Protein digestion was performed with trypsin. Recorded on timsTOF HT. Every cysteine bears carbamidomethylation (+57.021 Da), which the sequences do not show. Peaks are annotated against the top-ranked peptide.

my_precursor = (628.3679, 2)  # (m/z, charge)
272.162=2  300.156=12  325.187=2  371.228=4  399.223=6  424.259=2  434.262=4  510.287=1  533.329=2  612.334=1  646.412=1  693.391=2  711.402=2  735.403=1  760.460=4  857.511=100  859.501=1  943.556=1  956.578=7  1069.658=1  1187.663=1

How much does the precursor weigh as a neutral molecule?
By the relation M = (m/z − 1.00728) × 2, M is 1254.721 Da.

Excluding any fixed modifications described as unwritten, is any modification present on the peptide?
Negative.

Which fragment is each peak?
y4 at 434.262 | y5 +V at 533.329 | y6 +L at 646.412 | y7 +N at 760.460 | y8 +P at 857.511 | y9 +V at 956.578 | y10 +L at 1069.658 | b3 +ADL at 300.156 | b4 +V at 399.223 | a3 at 272.162 | a4 at 371.228 | int(PNL) at 325.187 | int(LVPN) at 424.259 | int(PNLVST) at 612.334

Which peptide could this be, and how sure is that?
1) ADLVPNLVSTVK, 99%

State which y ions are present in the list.
y4, y5, y6, y7, y8, y9 and y10.

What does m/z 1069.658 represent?
At m/z 1069.658: y10, corresponding to the last 10 residues (LVPNLVSTVK), charge 1+.

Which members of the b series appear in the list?
b3 and b4.

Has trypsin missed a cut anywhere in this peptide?
Missed cleavages: none.